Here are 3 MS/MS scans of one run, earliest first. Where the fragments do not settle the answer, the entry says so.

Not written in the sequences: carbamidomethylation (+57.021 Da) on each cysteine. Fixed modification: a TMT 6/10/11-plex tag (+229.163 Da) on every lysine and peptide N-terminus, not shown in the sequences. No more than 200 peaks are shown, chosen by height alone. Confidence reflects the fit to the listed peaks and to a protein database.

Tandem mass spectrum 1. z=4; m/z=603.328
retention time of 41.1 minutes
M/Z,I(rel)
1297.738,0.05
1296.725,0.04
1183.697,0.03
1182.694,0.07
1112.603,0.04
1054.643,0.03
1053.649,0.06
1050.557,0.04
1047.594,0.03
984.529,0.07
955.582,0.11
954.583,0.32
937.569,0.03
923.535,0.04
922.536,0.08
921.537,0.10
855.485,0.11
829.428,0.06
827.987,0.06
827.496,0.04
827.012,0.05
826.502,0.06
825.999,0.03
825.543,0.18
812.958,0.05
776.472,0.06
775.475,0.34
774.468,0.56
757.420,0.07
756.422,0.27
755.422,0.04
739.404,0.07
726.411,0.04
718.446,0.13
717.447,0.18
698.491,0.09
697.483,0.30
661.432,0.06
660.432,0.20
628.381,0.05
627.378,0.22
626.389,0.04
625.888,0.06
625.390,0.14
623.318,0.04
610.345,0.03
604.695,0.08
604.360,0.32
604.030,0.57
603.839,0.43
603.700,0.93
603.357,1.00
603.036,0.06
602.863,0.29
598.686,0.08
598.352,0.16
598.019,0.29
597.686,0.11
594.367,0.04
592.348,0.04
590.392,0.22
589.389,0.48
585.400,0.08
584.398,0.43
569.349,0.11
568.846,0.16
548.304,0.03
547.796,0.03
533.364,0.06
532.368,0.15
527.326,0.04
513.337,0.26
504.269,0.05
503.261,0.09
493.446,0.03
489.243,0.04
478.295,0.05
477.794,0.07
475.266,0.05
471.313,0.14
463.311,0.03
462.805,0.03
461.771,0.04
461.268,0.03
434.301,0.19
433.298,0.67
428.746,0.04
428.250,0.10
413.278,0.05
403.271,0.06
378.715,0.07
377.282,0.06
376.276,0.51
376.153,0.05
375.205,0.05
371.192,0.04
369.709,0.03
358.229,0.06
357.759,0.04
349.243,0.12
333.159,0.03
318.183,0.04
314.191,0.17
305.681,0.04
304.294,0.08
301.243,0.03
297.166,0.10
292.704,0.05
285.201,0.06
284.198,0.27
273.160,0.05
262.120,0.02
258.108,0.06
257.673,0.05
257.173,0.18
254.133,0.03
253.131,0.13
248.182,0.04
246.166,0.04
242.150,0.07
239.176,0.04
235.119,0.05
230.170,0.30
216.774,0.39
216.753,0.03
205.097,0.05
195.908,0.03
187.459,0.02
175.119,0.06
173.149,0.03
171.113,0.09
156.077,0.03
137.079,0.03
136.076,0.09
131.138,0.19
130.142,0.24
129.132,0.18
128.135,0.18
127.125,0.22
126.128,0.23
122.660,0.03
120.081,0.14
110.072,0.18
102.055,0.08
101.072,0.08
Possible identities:
  PEQSN[+0.9840]DYRVAVFGAGGVGK: 55%
  PEQ[+0.9840]SNDYRVAVFGAGGVGK: 10%
  PEQSNDYRVAVFGAGGVGK at M+1: 10%
Assignments, taking the likeliest candidate:
101.072  immonium Q
102.055  immonium E
120.081  immonium F
126.128  reporter ion
127.125  reporter ion
128.135  reporter ion
129.132  reporter ion
130.142  reporter ion
131.138  reporter ion
136.076  immonium Y
137.079  immonium Y M+1
230.170  whole tag
318.183  int(AVF)
333.159  int(FGAG)
375.205  int(AVFG)
376.276  y1
377.282  y1 M+1
433.298  y2
434.301  y2 M+1
461.268  y8(2+)
461.771  y8(2+) M+1
532.368  y3
589.389  y4
590.392  y4 M+1
717.447  y6
718.446  y6 M+1
774.468  y7
775.475  y7 M+1
776.472  y7 M+2
812.958  y14(2+)
921.537  y8
922.536  y8 M+1
923.535  y8 M+2

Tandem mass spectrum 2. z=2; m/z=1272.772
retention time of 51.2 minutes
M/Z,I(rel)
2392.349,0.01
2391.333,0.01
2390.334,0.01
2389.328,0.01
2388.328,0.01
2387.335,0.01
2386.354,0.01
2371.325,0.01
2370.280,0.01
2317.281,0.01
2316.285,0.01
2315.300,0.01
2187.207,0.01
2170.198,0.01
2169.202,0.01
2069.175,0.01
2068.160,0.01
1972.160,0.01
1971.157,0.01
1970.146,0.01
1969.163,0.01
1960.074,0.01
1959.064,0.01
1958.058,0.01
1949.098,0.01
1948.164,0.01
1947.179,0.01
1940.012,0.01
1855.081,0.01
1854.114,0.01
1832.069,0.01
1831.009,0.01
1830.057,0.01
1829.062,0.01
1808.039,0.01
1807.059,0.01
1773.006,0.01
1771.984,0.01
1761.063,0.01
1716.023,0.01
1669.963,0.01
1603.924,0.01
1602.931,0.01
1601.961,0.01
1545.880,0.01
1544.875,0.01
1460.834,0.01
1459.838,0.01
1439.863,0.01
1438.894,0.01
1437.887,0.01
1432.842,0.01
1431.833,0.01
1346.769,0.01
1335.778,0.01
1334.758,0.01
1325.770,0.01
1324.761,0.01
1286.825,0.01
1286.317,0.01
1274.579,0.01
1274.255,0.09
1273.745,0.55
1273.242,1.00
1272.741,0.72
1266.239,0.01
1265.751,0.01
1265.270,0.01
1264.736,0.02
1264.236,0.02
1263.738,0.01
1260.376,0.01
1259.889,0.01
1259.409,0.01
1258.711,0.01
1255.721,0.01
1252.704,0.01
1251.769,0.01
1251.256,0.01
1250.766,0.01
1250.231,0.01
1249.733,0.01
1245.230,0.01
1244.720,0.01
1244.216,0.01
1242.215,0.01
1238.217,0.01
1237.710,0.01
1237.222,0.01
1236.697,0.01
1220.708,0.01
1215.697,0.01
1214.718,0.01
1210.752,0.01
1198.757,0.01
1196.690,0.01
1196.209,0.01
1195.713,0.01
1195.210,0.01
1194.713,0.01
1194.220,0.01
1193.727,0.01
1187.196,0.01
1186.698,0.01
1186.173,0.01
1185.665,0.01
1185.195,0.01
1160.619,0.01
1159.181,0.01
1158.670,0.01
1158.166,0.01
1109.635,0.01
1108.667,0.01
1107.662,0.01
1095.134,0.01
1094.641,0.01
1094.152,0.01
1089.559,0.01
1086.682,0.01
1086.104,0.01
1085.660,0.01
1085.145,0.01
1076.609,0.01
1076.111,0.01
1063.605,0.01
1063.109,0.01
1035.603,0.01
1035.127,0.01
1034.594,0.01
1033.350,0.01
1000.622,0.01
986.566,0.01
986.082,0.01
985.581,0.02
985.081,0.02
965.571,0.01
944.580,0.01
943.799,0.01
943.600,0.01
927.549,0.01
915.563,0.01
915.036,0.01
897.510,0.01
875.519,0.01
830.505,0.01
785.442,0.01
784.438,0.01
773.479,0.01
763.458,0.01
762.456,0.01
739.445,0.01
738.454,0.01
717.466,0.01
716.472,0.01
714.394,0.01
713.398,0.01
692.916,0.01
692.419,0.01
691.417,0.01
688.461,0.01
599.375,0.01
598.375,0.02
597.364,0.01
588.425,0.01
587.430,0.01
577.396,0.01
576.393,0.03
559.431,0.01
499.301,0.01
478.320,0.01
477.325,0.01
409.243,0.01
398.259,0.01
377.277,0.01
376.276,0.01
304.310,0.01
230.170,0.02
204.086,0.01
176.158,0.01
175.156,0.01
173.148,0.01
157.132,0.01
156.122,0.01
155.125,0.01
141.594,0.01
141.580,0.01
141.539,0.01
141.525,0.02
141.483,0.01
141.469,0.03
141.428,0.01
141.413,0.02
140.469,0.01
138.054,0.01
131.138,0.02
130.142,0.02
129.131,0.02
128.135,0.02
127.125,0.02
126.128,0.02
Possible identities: no confident match

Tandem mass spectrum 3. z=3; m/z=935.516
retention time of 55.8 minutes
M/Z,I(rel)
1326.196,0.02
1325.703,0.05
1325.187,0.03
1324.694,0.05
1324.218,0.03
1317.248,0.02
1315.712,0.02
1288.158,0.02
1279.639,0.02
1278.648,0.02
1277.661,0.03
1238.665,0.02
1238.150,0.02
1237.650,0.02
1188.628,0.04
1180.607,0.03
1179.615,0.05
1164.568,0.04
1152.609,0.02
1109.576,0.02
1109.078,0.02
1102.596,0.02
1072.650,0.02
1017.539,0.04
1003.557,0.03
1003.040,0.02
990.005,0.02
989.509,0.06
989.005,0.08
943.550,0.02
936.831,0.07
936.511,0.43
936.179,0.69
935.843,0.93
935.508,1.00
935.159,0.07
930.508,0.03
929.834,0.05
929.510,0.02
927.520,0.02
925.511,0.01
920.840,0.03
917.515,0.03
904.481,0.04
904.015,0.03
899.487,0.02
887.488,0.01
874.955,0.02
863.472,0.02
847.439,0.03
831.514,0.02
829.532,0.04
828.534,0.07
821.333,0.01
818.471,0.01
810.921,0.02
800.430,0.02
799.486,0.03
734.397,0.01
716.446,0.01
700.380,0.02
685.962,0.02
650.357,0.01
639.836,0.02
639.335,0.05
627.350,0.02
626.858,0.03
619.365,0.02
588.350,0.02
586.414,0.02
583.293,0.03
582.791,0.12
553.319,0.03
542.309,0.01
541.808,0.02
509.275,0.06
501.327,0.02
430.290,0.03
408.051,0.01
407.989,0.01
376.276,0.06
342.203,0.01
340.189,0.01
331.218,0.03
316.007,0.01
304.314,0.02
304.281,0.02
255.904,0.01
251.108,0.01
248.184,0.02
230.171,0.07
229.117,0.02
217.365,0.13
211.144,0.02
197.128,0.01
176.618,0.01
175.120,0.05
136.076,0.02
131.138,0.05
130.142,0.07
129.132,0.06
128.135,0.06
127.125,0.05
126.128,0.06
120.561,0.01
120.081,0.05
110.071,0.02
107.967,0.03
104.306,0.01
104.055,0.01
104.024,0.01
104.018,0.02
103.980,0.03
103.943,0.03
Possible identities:
  TVASPDVTVEAAVEQIDIGGVTLLR with a sodium ion in place of a proton (+21.982 Da); the site is not settled: 40%
Assignments:
126.128  reporter ion
127.125  reporter ion
128.135  reporter ion
129.132  reporter ion
130.142  reporter ion
131.138  reporter ion
175.120  y1
230.171  whole tag
331.218  b1
430.290  b2
501.327  b3
588.350  b4
800.430  b6
828.534  y8
829.532  y8 M+1
899.487  b7
929.510  parent-H2O(3+)
929.834  parent-NH3(3+)
935.508  parent(3+)
935.843  parent(3+) M+1
936.179  parent(3+) M+2
936.511  parent(3+) M+3
943.550  y9
1003.040  y19(2+)
1109.078  y21(2+)
1109.576  y21(2+) M+1
1152.609  y22(2+)
1179.615  y23-NH3(2+)
1237.650  y24(2+)
1238.150  y24(2+) M+1

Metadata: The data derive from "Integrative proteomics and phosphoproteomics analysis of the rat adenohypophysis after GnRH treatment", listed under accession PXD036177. Species sampled: Rattus norvegicus. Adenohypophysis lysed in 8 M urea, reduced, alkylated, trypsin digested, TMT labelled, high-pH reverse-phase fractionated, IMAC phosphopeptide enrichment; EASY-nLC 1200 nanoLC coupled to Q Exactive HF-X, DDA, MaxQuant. The sample: material: adenohypophysis; multiplexed conditions: negative control and GnRH (gonadorelin) treated. Cleaved with trypsin. Spectra were acquired by HCD fragmentation.